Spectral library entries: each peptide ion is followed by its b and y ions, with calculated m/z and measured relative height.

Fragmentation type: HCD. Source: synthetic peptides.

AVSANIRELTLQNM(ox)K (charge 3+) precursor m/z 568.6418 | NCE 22
767.406 | 100 <y13^2>
171.113 | 14 <b2>
688.372 | 6 <y11^2>
723.890 | 6 <y12^2>
536.250 | 2 <y4>
649.334 | 2 <y5>
750.381 | 2 <y6>
816.941 | 2 <y14^2>
258.145 | 1 <b3>
574.808 | 1 <y9^2>
631.350 | 1 <y10^2>

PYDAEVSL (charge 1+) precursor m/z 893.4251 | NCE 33
376.150 | 100 <b3>
576.230 | 82 <b5>
447.187 | 44 <b4>
675.298 | 19 <b6>
261.123 | 18 <b2>
219.134 | 4 <y2>
762.330 | 4 <b7>

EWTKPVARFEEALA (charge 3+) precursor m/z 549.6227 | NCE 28
722.865 | 100 <b12^2>
687.346 | 26 <b11^2>
779.407 | 20 <b13^2>
203.139 | 13 <y2>
679.330 | 6 <y6>
316.129 | 5 <b2>
417.177 | 4 <b3>
622.825 | 2 <b10^2>
1444.722 | 1 <b12>

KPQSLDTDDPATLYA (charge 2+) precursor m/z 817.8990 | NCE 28
253.118 | 100 <y2>
1000.458 | 84 <b9>
635.302 | 77 <b12^2>
1382.680 | 50 <b13>
1269.596 | 36 <b12>
584.778 | 30 <b11^2>
549.259 | 28 <b10^2>
691.844 | 27 <b13^2>
1168.548 | 27 <b11>
669.357 | 19 <b6>
773.375 | 16 <b14^2>
885.431 | 12 <b8>
366.202 | 9 <y3>
500.733 | 8 <b9^2>
467.250 | 6 <y4>
554.330 | 6 <b5>
226.155 | 5 <b2>
354.214 | 5 <b3>
770.404 | 5 <b7>
441.246 | 3 <b4>
750.367 | 2 <y7>

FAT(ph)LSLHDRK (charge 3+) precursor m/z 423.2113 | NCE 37
755.416 | 100 <y6>
555.300 | 96 <y4>
668.384 | 46 <y5>
418.241 | 44 <y3>
303.214 | 41 <y2>
278.154 | 35 <y4^2>
147.113 | 29 <y1>
378.212 | 26 <y6^2>
868.500 | 19 <y7>
334.696 | 14 <y5^2>
434.754 | 13 <y7^2>
219.113 | 12 <b2>

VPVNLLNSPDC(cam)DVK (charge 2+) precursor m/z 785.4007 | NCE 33
934.393 | 100 <y8>
197.128 | 96 <b2>
1047.478 | 90 <y9>
733.319 | 80 <y6>
820.351 | 62 <y7>
1274.604 | 60 <y11>
246.181 | 39 <y2>
410.240 | 38 <b4>
521.239 | 35 <y4>
735.867 | 35 <y13^2>
1160.562 | 33 <y10>
1373.673 | 29 <y12>
523.324 | 28 <b5>
147.113 | 27 <y1>
296.197 | 21 <b3>
636.408 | 11 <b6>
750.451 | 10 <b7>
361.208 | 8 <y3>
837.483 | 8 <b8>
1324.620 | 6 <b12>
636.266 | 5 <y5>
1470.726 | 5 <y13>
1049.563 | 4 <b10>
1423.689 | 1 <b13>

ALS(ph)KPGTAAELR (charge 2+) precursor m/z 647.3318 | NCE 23
814.442 | 100 <y8>
288.203 | 17 <y2>
471.772 | 13 <y9^2>
555.271 | 10 <y10^2>
480.222 | 7 <b4>
717.389 | 5 <y7>
175.119 | 4 <y1>
352.127 | 3 <b3>
407.725 | 3 <y8^2>
559.320 | 3 <y5>
942.537 | 3 <y9>
1006.461 | 3 <b10>
185.128 | 2 <b2>
417.246 | 2 <y3>
488.283 | 2 <y4>
660.367 | 1 <y6>

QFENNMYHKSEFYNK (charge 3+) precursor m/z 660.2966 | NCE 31
147.113 | 100 <y1>
852.378 | 98 <y13^2>
261.156 | 96 <y2>
787.856 | 93 <y12^2>
787.362 | 91 <y6>
526.762 | 76 <y8^2>
915.457 | 73 <y7>
673.814 | 58 <y10^2>
1052.516 | 53 <y8>
608.293 | 51 <y9^2>
571.287 | 47 <y4>
424.219 | 44 <y3>
730.835 | 38 <y11^2>
925.912 | 29 <y14^2>
458.232 | 27 <y7^2>
700.330 | 22 <y5>
276.134 | 20 <b2>
1215.579 | 16 <y9>
405.177 | 11 <b3>

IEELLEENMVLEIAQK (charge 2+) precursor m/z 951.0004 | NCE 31
372.177 | 100 <b3>
243.134 | 71 <b2>
1303.656 | 40 <y11>
485.261 | 38 <b4>
346.208 | 36 <y3>
1174.614 | 29 <y10>
588.335 | 27 <y5>
701.419 | 27 <y6>
459.293 | 26 <y4>
1045.571 | 23 <y9>
1416.740 | 19 <y12>
800.488 | 18 <y7>
931.528 | 12 <y8>
147.113 | 7 <y1>
275.171 | 7 <y2>
598.345 | 7 <b5>
727.387 | 7 <b6>
1529.824 | 5 <y13>
1101.513 | 4 <b9>
970.473 | 3 <b8>
856.430 | 2 <b7>

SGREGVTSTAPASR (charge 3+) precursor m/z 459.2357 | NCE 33
430.241 | 100 <y4>
215.624 | 30 <y4^2>
262.151 | 26 <y2>
586.294 | 25 <b6>
501.278 | 21 <y5>
602.326 | 15 <y6>
333.188 | 12 <y3>
687.342 | 12 <b7>
689.358 | 12 <y7>
344.175 | 9 <b7^2>
175.119 | 7 <y1>
487.226 | 6 <b5>
774.374 | 5 <b8>
875.422 | 4 <b9>
946.459 | 4 <b10>
251.143 | 2 <y5^2>
301.162 | 2 <b3>
790.405 | 2 <y8>
293.651 | 1 <b6^2>

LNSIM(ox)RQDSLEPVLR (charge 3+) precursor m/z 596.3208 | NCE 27
780.414 | 100 <y13^2>
484.324 | 59 <y4>
837.436 | 48 <y14^2>
228.134 | 25 <b2>
613.367 | 24 <y5>
680.356 | 24 <y11^2>
736.898 | 19 <y12^2>
242.666 | 12 <y4^2>
726.451 | 11 <y6>
813.483 | 11 <y7>
315.166 | 8 <b3>
606.838 | 8 <y10^2>
531.256 | 7 <b9^2>
175.119 | 5 <y1>
487.740 | 5 <b8^2>
587.798 | 5 <b10^2>
652.319 | 5 <b11^2>
928.510 | 4 <y8>
1061.504 | 4 <b9>
288.203 | 2 <y2>
387.271 | 2 <y3>
974.472 | 2 <b8>
1174.589 | 2 <b10>
1303.631 | 2 <b11>

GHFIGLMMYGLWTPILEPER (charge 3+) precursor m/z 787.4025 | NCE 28
853.478 | 100 <y7>
954.525 | 37 <y8>
427.243 | 30 <y7^2>
643.341 | 23 <y5>
1140.605 | 20 <y9>
401.214 | 19 <y3>
1107.511 | 19 <b10>
342.156 | 16 <b3>
1220.595 | 15 <b11>
195.088 | 13 <b2>
530.257 | 13 <y4>
887.427 | 13 <b8>
625.346 | 10 <b6>
477.766 | 9 <y8^2>
1050.490 | 4 <b9>
175.119 | 3 <y1>
512.262 | 3 <b5>
444.217 | 2 <b8^2>
455.240 | 2 <b4>
859.433 | 2 <b15^2>

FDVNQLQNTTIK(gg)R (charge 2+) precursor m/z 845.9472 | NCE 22
845.415 | 100 <b7>
974.538 | 46 <y7>
1087.622 | 31 <y8>
665.365 | 27 <y10^2>
714.900 | 26 <y11^2>
417.257 | 19 <y2>
175.119 | 15 <y1>
717.357 | 14 <b6>
604.273 | 13 <b5>
631.389 | 11 <y4>
732.436 | 11 <y5>
1215.680 | 8 <y9>
1329.723 | 8 <y10>
1516.775 | 7 <b12>
530.341 | 6 <y3>
1060.506 | 6 <b9>
476.214 | 5 <b4>
263.103 | 4 <b2>
362.171 | 4 <b3>
959.458 | 4 <b8>
1274.638 | 3 <b11>